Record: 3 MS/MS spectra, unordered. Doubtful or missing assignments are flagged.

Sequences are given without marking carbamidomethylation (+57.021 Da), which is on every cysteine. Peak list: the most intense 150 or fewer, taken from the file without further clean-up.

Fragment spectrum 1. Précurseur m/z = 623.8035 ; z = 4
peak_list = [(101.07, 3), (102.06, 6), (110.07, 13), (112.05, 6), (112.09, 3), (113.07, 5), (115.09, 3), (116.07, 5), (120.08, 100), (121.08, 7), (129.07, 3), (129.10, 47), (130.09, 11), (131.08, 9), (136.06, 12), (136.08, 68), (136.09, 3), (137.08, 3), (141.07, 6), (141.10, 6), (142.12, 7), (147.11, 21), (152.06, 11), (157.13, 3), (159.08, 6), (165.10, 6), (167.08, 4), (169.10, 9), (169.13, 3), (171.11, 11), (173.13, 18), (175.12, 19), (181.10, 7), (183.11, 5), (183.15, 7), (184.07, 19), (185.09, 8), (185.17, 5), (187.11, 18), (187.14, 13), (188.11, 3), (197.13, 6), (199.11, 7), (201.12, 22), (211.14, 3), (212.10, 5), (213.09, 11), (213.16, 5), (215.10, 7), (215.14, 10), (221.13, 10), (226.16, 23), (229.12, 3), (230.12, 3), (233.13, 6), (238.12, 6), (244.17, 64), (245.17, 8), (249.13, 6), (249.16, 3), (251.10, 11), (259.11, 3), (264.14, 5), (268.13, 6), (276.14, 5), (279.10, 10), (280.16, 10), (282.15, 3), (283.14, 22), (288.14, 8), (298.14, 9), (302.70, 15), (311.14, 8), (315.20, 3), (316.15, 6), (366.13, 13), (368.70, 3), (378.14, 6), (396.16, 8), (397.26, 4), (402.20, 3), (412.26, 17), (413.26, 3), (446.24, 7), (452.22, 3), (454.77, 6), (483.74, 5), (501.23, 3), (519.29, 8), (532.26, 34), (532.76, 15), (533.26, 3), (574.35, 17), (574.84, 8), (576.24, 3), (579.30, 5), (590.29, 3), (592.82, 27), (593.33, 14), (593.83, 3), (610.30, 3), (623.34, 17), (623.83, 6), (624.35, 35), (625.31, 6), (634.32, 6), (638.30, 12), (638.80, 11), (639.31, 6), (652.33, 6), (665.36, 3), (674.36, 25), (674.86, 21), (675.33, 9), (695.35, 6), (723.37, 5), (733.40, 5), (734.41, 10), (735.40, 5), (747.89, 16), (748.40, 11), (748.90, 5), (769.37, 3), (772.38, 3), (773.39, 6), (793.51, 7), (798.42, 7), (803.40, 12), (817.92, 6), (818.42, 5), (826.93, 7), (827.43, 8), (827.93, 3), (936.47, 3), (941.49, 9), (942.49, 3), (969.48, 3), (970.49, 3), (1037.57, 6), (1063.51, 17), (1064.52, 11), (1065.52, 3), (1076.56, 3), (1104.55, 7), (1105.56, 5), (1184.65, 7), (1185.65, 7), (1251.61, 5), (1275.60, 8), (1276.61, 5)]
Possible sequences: not identified

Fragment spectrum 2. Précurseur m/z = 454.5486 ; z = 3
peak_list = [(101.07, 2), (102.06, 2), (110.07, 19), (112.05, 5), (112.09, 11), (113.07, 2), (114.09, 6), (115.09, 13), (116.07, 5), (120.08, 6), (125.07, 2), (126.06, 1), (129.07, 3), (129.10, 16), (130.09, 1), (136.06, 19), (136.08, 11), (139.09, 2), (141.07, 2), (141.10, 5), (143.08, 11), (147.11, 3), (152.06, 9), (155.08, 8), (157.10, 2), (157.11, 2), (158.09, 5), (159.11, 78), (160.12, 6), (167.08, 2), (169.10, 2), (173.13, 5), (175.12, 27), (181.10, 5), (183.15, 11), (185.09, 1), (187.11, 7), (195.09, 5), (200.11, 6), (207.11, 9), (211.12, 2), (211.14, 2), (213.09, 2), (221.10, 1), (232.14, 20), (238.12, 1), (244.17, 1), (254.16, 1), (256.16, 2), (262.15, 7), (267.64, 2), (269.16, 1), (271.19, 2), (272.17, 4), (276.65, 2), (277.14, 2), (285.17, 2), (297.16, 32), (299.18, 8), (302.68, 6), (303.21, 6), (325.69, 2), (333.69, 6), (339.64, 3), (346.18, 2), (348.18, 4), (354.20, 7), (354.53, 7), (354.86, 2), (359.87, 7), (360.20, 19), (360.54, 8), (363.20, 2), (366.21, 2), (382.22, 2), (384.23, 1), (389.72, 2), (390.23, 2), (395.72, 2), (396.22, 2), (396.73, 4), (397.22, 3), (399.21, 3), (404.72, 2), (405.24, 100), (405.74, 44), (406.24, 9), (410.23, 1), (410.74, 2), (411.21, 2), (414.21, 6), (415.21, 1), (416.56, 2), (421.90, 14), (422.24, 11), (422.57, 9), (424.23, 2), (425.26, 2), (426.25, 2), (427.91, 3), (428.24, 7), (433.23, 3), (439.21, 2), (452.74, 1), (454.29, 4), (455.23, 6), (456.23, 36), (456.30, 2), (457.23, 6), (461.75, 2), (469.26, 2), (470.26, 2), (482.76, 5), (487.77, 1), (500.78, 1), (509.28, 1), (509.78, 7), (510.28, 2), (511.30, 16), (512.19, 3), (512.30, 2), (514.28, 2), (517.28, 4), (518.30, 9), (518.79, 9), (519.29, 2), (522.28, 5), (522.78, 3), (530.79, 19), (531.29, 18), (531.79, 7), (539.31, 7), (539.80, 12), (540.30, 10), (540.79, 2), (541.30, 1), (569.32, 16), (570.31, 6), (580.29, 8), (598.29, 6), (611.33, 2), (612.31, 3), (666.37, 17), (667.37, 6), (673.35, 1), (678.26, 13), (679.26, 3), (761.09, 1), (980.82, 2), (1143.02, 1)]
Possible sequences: {"TSRS(ph)PSPLGHSR": 0.60, "TS(ph)RSPSPLGHSR": 0.25, "T(ph)SRSPSPLGHSR": 0.10}
The peaks do not settle the modification site.
Annotation for the first candidate: imm H at 110.07; imm R-NH3 at 112.09; y1-H2O at 157.11; y1-NH3 at 158.09; y1 at 175.12; y2 at 262.15; y5-NH3++ at 276.65; y6++ at 333.69; b6-H2O++ at 339.64; b7-H3PO4++ at 348.18; y3 at 399.21; b8-H3PO4++ at 404.72; b4-H3PO4 at 414.21; b4-H3PO4 isotope at 415.21; b9-H3PO4++ at 433.23; y4-NH3 at 439.21; y4 at 456.23; y4 isotope at 457.23; b4 at 512.19; y5 at 569.32; y5 isotope at 570.31; b6-H3PO4 at 598.29; y6 at 666.37; y6 isotope at 667.37; b6-H2O at 678.26; b6-H2O isotope at 679.26

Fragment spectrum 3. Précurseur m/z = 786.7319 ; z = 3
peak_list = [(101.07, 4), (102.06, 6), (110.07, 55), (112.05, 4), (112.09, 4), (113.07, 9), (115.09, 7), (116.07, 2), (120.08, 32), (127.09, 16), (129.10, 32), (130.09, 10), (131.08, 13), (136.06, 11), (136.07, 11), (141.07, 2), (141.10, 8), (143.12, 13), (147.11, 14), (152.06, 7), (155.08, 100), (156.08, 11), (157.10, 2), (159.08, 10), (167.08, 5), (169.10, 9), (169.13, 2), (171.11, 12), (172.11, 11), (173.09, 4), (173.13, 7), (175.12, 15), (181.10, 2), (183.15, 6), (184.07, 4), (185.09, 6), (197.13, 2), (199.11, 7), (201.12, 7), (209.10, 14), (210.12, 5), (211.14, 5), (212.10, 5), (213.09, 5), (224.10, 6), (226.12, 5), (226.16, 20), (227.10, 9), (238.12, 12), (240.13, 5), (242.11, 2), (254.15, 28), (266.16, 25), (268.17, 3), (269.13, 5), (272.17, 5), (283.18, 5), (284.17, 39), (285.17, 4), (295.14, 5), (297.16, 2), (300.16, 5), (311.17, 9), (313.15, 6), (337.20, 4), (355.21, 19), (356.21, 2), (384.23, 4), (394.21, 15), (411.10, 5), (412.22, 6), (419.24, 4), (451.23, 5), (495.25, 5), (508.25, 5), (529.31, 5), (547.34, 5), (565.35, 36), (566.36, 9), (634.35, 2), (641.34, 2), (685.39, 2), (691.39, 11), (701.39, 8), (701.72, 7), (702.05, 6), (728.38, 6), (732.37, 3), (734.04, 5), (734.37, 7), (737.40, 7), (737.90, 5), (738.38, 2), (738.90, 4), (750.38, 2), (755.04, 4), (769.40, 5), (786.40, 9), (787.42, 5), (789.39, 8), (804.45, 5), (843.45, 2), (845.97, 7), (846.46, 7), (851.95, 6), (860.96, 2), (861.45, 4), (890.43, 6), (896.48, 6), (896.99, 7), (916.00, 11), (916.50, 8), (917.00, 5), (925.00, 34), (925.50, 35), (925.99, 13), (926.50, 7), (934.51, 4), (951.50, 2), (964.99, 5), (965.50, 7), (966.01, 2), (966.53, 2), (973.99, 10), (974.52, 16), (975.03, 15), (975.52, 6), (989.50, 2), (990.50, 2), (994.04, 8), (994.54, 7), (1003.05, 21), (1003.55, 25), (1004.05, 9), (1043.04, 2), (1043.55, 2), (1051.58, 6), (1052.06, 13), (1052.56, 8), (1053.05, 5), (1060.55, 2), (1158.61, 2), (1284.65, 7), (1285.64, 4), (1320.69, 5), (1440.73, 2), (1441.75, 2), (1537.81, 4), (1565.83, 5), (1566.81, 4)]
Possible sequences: {"GTPGVGTTIRPTSGSSLGS(ph)PLAHK": 0.98}
Share of listed intensity explained: 52%
Bond coverage: 10 of 23
Residues the ladder does not order: G1-T2, G6-S15, S16-L17, G18-S19, P20-L21
Annotation: imm H at 110.07; imm R-NH3 at 112.09; y1-H2O at 129.10; y1-NH3 at 130.09; a2 at 131.08; b2-H2O at 141.07; y1 at 147.11; b2 at 159.08; b3-H2O at 238.12; PGV internal at 254.15; y2-H2O at 266.16; y5++ at 283.18; y2 at 284.17; y2 isotope at 285.17; b4-H2O at 295.14; PGVG internal at 311.17; b4 at 313.15; y3-H2O at 337.20; y3 at 355.21; y3 isotope at 356.21; a5 at 384.23; b5-H2O at 394.21; b5 at 412.22; PLAH internal at 419.24; b6-H2O at 451.23; y9++ at 495.25; y5 at 565.35; y5 isotope at 566.36; y7-H3PO4 at 691.39; y22+++ at 734.04; y22+++ isotope at 734.37; y7 at 789.39; y17-H3PO4++ at 845.97; y17-H3PO4++ isotope at 846.46; y18-H3PO4++ at 896.48; y18-H3PO4++ isotope at 896.99; y19-H3PO4++ at 925.00; y19-H3PO4++ isotope at 925.50; y19-H3PO4++ 2nd isotope at 925.99; y19-H3PO4++ 3rd isotope at 926.50; y19-H2O++ at 964.99; y19-NH3++ at 965.50; y19-NH3++ isotope at 966.01; y19-NH3++ 2nd isotope at 966.53; y19++ at 973.99; y20-H3PO4++ at 974.52; y20-H3PO4++ isotope at 975.03; y20-H3PO4++ 2nd isotope at 975.52; y9 at 989.50; y9 isotope at 990.50; y21-H3PO4++ at 1003.05; y21-H3PO4++ isotope at 1003.55; y21-H3PO4++ 2nd isotope at 1004.05; y21-H2O++ at 1043.04; y21-H2O++ isotope at 1043.55; y22-H3PO4++ at 1051.58; y21++ at 1052.06; y21++ isotope at 1052.56; y21++ 2nd isotope at 1053.05; y14-H3PO4 at 1320.69

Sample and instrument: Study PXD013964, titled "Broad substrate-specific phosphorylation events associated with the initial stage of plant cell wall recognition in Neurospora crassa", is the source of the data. The biological source of the sample is Neurospora crassa. The instrument was Q Exactive.